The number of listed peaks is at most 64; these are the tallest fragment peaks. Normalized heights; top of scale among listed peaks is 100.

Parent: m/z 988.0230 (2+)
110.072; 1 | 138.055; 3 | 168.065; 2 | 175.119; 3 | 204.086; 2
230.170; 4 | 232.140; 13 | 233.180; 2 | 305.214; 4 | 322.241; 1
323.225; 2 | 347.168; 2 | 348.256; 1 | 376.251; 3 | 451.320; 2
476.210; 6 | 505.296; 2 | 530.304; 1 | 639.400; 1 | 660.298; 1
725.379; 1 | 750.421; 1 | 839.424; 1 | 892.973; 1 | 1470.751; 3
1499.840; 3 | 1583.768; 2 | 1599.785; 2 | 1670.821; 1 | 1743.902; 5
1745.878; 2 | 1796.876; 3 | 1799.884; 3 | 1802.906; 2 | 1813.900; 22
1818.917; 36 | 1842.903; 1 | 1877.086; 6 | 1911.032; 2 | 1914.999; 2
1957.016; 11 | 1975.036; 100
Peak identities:
175.119: y1
232.140: y2
305.214: tag ion
347.168: y3
348.256: a1
376.251: b1
476.210: y4
505.296: b2
725.379: b4
750.421: b8++
839.424: b5
1470.751: y10
1499.840: b8
1599.785: y11
1743.902: b10
1975.036: p
Interpretation: [TMTpro]-AEGYNLK[TMTpro]DEDGR
How sure: 99%
Other candidates: nothing close
Elemental formula: C72[13C]14H137N19[15N]4O29; Calculated monoisotopic mass: 1974.0304 Da; Mass error: +0.5 ppm; Explained intensity: 56%; Backbone bonds with an ion: 8 of 11; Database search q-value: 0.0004; Residues the ladder does not order: G3-Y4, L6-D8

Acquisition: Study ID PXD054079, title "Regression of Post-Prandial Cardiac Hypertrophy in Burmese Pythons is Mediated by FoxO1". organism=Python bivittatus. Recorded for this sample: material: heart ventricle tissue; mixed: pooled feeding timepoints (TMT multiplex). Proteolysis was carried out with trypsin. Instrument = Q Exactive HF-X. Fragment m/z values are singly charged equivalents where a charge could be assigned, and as recorded otherwise.